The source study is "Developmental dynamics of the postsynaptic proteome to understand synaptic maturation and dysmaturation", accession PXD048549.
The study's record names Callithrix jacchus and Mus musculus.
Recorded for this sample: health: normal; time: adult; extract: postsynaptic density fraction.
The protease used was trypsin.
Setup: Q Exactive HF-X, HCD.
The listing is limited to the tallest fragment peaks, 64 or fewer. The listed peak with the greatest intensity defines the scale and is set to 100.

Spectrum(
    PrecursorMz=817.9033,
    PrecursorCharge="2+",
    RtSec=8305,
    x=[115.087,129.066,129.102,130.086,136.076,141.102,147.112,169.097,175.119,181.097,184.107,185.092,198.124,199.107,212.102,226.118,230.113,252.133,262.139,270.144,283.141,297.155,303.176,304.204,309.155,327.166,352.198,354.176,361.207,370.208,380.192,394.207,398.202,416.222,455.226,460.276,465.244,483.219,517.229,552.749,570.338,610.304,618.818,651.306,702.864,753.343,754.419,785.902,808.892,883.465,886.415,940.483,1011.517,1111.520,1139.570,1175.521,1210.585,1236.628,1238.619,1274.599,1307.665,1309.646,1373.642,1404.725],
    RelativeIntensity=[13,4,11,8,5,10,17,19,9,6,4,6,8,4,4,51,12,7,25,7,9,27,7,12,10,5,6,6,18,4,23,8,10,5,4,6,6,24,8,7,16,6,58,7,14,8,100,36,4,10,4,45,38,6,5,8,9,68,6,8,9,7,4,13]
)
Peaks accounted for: 147.11 y1 +K | 262.14 y2 +D | 361.21 y3 +V | 460.28 y4 +V | 886.42 b9 | 517.23 b10++ +M[Oxidation] | 552.75 b11++ +A | 1175.52 b12 +A | 1274.60 b13 +V | 129.10 y1-H2O | 130.09 y1-NH3 | 1111.52 b12-CH4SO | 785.90 parent-CH4SO++ | 808.89 parent-H2O++
Suggested sequence: RAAQLC[Carboxymethyl]GAGM[Oxidation]AAVVDK [highly likely, 90%]
Modifications: carboxymethylation on C6 and oxidation on M10 | Formula: C66H115N21O23S2 | Calculated monoisotopic mass: 1633.7916 Da | Precursor error: +0.3 ppm | Share of listed intensity explained: 18% | Order taken from the database: R1-G9